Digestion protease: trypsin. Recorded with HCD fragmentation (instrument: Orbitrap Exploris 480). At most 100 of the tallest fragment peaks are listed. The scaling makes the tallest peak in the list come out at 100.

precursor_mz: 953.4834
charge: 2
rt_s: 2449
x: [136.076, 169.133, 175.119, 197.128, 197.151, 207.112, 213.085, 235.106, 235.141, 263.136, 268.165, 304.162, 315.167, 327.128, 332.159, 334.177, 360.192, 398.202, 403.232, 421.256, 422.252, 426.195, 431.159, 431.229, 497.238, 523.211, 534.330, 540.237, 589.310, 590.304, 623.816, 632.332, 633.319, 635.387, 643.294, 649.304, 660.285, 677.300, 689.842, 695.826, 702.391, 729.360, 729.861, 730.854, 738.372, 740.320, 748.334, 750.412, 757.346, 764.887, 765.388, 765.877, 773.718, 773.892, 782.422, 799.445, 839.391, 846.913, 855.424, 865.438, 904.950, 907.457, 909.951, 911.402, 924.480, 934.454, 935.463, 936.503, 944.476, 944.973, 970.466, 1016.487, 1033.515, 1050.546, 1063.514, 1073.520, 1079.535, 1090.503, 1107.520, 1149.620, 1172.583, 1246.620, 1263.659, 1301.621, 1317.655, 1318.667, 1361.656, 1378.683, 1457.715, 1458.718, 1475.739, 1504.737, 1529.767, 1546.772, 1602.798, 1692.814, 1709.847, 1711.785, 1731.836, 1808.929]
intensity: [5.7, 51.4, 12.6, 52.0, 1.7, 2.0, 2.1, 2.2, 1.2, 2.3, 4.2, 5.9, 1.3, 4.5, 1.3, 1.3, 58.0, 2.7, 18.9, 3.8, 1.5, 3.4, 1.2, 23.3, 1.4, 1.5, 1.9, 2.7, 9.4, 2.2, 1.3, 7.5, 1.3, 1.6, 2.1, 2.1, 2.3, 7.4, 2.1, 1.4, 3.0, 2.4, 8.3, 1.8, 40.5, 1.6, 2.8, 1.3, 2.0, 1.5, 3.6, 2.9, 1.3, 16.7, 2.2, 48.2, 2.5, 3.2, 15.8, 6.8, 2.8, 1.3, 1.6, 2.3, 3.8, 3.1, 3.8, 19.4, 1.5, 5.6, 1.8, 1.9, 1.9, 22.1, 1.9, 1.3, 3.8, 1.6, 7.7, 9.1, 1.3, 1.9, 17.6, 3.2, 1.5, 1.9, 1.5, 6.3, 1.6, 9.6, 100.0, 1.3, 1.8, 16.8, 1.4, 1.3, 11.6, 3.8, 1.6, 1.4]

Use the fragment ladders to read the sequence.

With m/z 953.4834 and charge 2+, the precursor has a neutral mass of 1904.952 Da.

y series from the C-terminal end, starting value H2O + H+ (19.018):
y1 175.119: +156.101 = R
y2 304.162: +129.043 = E
y3 403.232: +99.070 = V
y4 589.310: +186.078 = W
y5 702.391: +113.081 = L/I
y6 799.445: +97.054 = P
y7 936.503: +137.058 = H
y8 1050.546: +114.043 = N
y9 1149.620: +99.074 = V
y10 1263.659: +114.039 = N
y11 1378.683: +115.024 = D
y12 1475.739: +97.056 = P
y13 1546.772: +71.033 = A
y14 1709.847: +163.075 = Y
Remaining mass between the last y ion and MH+: 196.11 = a gap that could be P + V

Start at 1.007 (a proton) and follow the b series from the N-terminus:
b2 197.128: +196.121 = a gap that could be P + V
b3 360.192: +163.064 = Y
b4 431.229: +71.037 = A
b? 757.346: +326.117 = possibly Y + Y
b? 970.466: +213.120 = a gap that could be G + R, or N + V
b? 1107.520: +137.054 = H
b? 1317.655: +210.135 = a gap that could be L/I + P
b? 1602.798: +285.143 = a gap that could be E + R, or V + W
b? 1731.836: +129.038 = E
Between the last b ion and the whole peptide (MH+ - H2O): 156.11 = R

The steps fix [196.121 Da]YAPDNVNHPLWVER, where a mass stands for residues that they leave open. Any L could be I.

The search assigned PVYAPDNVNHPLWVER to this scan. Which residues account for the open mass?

196.121 Da is PV, whose residues add up to 196.121.
The peptide's calculated mass is 1904.953 Da.

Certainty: 0.99
Fragment ions: 136.076: immonium Y, 169.133: a2, 175.119: y1, 197.128: b2, 207.112: internal YA-CO, 213.085: internal PD, 235.106: internal YA, 304.162: y2, 327.128: internal PDN, 332.159: internal YAP, 334.177: internal VYA, 360.192: b3, 403.232: y3, 426.195: internal PDNV, 431.229: b4, 540.237: internal PDNVN, 589.310: y4, 623.816: y10-NH3 2+, 632.332: y10 2+, 677.300: internal PDNVNH, 689.842: y11 2+, 702.391: y5, 729.360: y12-H2O 2+, 729.861: y12-NH3 2+, 738.372: y12 2+, 740.320: b7-NH3, 757.346: b7, 764.887: y13-H2O 2+, 773.892: y13 2+, 782.422: y6-NH3, 799.445: y6, 839.391: b8-NH3, 846.913: y14-NH3 2+, 855.424: y14 2+, 904.950: y15 2+, 936.503: y7, 944.476: parent-H2O 2+, 944.973: parent-NH3 2+, 970.466: b9, 1033.515: y8-NH3, 1050.546: y8, 1090.503: b10-NH3, 1107.520: b10, 1149.620: y9, 1246.620: y10-NH3, 1263.659: y10, 1317.655: b12, 1318.667: b12 iso1, 1361.656: y11-NH3, 1378.683: y11, 1457.715: y12-H2O, 1458.718: y12-NH3, 1475.739: y12, 1546.772: y13, 1602.798: b14, 1692.814: y14-NH3, 1709.847: y14, 1731.836: b15